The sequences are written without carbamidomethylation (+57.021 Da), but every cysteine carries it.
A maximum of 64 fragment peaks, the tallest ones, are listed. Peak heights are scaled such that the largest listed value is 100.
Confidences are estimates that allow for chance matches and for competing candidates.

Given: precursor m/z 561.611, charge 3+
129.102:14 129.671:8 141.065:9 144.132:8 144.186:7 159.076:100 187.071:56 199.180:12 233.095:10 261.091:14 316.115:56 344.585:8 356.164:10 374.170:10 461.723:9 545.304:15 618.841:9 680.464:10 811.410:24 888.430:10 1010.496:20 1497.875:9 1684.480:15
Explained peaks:
m/z 545.30: y(5)
m/z 811.41: y(7)
m/z 1010.50: y(9)
m/z 618.84: y(11)^2
m/z 187.07: b(2)
m/z 316.12: b(3)
m/z 461.72: y(8)-NH3^2
m/z 159.08: a(2)
m/z 233.10: int. EM-CO
m/z 261.09: int. EM
Ranked matches:
1. DAEMIIAQHEEGLAR | fairly high
Intensity explained: 70% | Bonds covered: 6 of 14 | Source protein: Uncharacterized protein (NVIE_010770, A0A060HF91) | Location: 427-441 | Protein's organism: Nitrososphaera viennensis | Measured neutral mass: 1681.811 Da | Residues whose order the peaks leave open: D1-A2, A7-Q8, H9-E10, E11-R15

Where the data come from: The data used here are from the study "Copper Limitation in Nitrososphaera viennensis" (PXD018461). This one is from Nitrososphaera viennensis EN76. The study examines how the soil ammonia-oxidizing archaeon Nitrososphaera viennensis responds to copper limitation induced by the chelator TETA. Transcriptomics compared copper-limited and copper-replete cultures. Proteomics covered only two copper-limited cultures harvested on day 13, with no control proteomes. Sample details: strain: EN76; material: cells; treatment: copper limitation (TETA chelator); time: 13 days; extract: TRIzol protein extract. Peptides were generated by digestion with trypsin. Which instrument? Q Exactive Plus. The peak lists were processed by MaxQuant, which moves fragments of known charge to their 1+ m/z.